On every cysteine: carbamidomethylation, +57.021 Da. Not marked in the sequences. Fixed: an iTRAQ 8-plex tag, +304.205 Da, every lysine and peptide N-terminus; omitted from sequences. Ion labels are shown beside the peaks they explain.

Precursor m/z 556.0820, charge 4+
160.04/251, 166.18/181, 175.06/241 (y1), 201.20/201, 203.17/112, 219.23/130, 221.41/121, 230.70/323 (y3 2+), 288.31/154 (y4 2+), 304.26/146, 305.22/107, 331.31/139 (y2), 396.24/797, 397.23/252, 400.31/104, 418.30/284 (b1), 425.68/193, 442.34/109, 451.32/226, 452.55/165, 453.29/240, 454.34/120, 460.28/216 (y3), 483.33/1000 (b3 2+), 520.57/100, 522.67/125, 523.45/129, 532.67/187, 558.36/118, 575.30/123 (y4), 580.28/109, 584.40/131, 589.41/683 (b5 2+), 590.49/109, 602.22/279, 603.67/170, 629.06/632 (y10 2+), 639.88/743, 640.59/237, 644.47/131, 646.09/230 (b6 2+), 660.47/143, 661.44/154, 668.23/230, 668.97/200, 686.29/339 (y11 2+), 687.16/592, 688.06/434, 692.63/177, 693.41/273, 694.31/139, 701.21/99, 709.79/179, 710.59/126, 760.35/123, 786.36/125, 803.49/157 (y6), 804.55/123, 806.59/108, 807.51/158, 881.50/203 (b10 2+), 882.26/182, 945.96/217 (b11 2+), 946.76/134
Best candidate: LKDVLLQVEDERR (almost certain, 99%)
Molecular formula: C83[13C]14H169N27[15N]2O29
Calculated monoisotopic mass: 2220.3051 Da
Intensity explained: 34%
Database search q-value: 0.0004
Source protein: Myosin-9 (Myh9, Q62812)

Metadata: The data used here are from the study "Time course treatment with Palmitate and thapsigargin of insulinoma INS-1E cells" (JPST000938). This sample is of Rattus rattus origin. Sample conditions: material: INS-1E insulinoma cells; strain: INS-1E. Proteolytic enzyme: trypsin. Peptides were fragmented with CID and the spectra were recorded on LTQ Orbitrap Velos. Fragment masses are of low resolution, good to about 0.5 m/z.